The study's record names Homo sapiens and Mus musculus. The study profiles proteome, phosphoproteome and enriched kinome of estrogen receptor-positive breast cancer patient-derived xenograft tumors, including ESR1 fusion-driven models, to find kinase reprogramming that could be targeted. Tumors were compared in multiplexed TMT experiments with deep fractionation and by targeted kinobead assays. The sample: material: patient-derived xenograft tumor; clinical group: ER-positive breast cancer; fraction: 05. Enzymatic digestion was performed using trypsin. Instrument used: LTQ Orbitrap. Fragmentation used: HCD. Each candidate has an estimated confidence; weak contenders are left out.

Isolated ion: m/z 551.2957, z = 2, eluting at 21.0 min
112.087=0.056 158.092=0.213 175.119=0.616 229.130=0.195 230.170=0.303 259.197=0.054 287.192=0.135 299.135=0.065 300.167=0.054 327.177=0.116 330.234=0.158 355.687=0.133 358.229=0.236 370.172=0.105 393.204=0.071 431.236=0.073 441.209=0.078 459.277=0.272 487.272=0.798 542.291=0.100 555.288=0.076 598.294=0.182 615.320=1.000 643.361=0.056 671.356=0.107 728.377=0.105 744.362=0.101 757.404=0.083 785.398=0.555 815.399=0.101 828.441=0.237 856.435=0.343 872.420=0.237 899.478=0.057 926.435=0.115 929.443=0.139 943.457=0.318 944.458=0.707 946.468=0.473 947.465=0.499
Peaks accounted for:
175.119  y(1) +R
431.236  y(5)
615.320  y(7) +PS
744.362  y(8) +E
815.399  y(9) +A
287.192  b(1) +[TMT6plex]-G
358.229  b(2) +A
487.272  b(3) +E
671.356  b(5) +PS
728.377  b(6) +G
785.398  b(7) +G
856.435  b(8) +A
158.092  y(1)-NH3
229.130  y(2)-NH3
300.167  y(3)-NH3
598.294  y(7)-NH3
259.197  a(1)
330.234  a(2)
459.277  a(3)
643.361  a(5)
757.404  a(7)
828.441  a(8)
542.291  parent-H2O^2
299.135  internal PSGG
370.172  internal PSGGA
441.209  internal PSGGAA
112.087  R-NH3 immonium
230.170  cleaved tag
Interpretation: [TMT6plex]-GAEPSGGAAR (confident, 99%)
Modifications: a TMT 6/10/11-plex tag on the N-terminus | Calculated monoisotopic mass: 1100.5777 Da | Intensity explained: 68% | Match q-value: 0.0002 | Protein: Ubiquitin-conjugating enzyme E2 C (UBE2C, O00762) | Protein positions: 19-28 | Protein's organism: Homo sapiens | Observed mass: 1100.577 Da | Order not fixed by the main ion series: P4-S5